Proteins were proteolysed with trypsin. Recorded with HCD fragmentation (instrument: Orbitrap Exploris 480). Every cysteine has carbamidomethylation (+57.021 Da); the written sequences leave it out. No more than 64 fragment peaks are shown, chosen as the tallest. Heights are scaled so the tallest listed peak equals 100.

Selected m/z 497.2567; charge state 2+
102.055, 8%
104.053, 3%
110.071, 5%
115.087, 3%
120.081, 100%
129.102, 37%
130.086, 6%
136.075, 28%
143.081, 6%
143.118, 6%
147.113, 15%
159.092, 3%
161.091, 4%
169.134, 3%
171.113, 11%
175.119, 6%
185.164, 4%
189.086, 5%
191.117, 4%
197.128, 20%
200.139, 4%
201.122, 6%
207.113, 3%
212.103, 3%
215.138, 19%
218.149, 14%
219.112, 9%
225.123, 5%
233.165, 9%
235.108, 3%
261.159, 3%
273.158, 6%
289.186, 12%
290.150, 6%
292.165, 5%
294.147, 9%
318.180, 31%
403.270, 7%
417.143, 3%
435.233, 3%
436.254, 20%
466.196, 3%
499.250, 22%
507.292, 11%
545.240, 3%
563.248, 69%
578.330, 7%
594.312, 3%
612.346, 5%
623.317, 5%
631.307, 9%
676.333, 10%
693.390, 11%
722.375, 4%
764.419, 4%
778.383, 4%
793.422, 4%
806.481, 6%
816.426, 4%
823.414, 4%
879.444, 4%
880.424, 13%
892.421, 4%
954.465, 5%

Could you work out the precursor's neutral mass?
From (m/z − 1.00728) × 2 we get 992.499 Da.

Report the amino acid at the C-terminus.
K (lysine).

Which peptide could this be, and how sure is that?
LGFLPGDM[Oxidation]K
Confidence: very high

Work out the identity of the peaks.
104.053 = immonium M; 120.081 = immonium F; 129.102 = y1-H2O; 130.086 = y1-NH3; 143.118 = a2; 147.113 = y1; 171.113 = b2; 233.165 = internal FL-CO; 261.159 = internal FL; 294.147 = y2; 318.180 = b3; 417.143 = internal PGDM[Oxidation]; 466.196 = y4; 499.250 = y5-CH4SO; 545.240 = y5-H2O; 563.248 = y5; 676.333 = y6; 816.426 = y8-CH4SO; 880.424 = y8

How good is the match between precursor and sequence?
The calculated m/z comes out at 497.2573, for an error of -1.3 ppm.

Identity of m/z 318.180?
m/z 318.180 is identified as b3, representing the first 3 residues (LGF), charge 1+.

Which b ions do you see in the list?
b2 and b3.

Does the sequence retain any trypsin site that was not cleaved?
None were missed.